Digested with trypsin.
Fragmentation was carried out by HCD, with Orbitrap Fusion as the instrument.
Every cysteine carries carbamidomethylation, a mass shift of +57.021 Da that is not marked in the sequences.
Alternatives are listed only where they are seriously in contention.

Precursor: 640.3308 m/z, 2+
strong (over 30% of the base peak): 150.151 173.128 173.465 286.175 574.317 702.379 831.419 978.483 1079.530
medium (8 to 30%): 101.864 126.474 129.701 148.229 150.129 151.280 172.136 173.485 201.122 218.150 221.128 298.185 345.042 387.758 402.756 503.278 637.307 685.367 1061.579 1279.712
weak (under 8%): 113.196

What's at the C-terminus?
Lysine (K).

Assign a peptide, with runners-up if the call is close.
1) SITFEQAAVDAK - firm

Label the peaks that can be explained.
218.150 y2
503.278 y5
574.317 y6
702.379 y7
831.419 y8
978.483 y9
1079.530 y10
201.122 b2
173.128 a2

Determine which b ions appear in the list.
b2.